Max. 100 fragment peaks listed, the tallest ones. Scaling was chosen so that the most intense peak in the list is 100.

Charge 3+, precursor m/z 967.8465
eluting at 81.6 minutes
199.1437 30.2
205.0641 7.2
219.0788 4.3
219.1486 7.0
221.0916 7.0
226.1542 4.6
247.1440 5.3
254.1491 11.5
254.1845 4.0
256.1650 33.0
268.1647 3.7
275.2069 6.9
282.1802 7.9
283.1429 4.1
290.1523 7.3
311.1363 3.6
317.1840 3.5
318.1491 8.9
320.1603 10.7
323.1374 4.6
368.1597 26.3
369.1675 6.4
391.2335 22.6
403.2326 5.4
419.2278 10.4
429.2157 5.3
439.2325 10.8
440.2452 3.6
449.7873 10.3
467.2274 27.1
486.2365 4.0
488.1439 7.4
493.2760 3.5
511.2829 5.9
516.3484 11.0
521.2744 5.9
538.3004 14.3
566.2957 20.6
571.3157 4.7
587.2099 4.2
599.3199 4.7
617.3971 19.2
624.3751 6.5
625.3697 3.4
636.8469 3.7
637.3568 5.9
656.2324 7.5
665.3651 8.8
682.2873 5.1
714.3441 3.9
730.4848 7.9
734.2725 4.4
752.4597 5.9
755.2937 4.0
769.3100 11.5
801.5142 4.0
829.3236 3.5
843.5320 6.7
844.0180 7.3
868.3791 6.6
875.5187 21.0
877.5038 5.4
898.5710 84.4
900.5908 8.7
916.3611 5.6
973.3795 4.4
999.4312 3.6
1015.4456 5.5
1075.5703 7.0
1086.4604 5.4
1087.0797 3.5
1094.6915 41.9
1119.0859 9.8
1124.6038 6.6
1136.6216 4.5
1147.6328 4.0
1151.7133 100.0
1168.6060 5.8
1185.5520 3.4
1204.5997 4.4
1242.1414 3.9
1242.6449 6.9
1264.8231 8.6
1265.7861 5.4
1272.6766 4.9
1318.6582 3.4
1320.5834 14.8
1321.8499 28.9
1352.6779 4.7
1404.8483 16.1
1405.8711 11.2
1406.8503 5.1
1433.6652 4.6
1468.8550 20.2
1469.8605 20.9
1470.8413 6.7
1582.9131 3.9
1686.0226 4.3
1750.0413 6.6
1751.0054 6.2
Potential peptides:
1. VVGYFVSGC(+125.05)DPAIM(+15.99)GIGPVPAITGALKK: 0.99
Molecular formula: C133H213N31O37S2
Mass error: -0.1 ppm
Source protein: 3-ketoacyl-CoA thiolase, mitochondrial (Acaa2, P13437)
Residues: 279-306
Precursor neutral mass: 2900.518 Da
Explained peaks: 275.2069 [y2]; 516.3484 [y5]; 617.3971 [y6]; 730.4848 [y7]; 801.5142 [y8]; 898.5710 [y9]; 449.7873 [y9^2]; 1094.6915 [y11]; 1151.7133 [y12]; 1468.8550 [y15]; 1750.0413 [y18]; 875.5187 [y18^2]; 1075.5703 [y21^2]; 1119.0859 [y22^2]; 199.1437 [b2]; 256.1650 [b3]; 419.2278 [b4]; 566.2957 [b5]; 665.3651 [b6]; 1320.5834 [b12]; 1433.6652 [b13]; 1404.8483 [y15-CH4SO]; 1686.0226 [y18-CH4SO]; 1087.0797 [y22-CH4SO^2]; 391.2335 [a4]; 538.3004 [a5]; 205.0641 [int M(+15.99)G]; 219.1486 [int FV-CO]; 221.0916 [int GY]; 247.1440 [int FV]; 254.1491 [int GPV]; 268.1647 [int IGP]; 282.1802 [int PAI]; 283.1429 [int YF-CO]; 311.1363 [int YF]; 318.1491 [int IM(+15.99)G]; 320.1603 [int VGY]; 368.1597 [int GYF]; 429.2157 [int PAIM(+15.99)]; 467.2274 [int VGYF]; 486.2365 [int PAIM(+15.99)G]; 488.1439 [int SGC(+125.05)D]; 511.2829 [int PAITGA]; 599.3199 [int PAIM(+15.99)GI]; 1469.8605 [y15 M+1]

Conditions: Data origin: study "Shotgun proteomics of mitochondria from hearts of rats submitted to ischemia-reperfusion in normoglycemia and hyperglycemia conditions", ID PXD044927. The material is from Rattus norvegicus. Conditions of this sample: material: cardiac mitochondria; treatment: ex vivo ischemia-reperfusion; medium: hyperglycemic Krebs-Henseleit buffer. Digestion of the proteins employed trypsin. Measured on Q Exactive HF.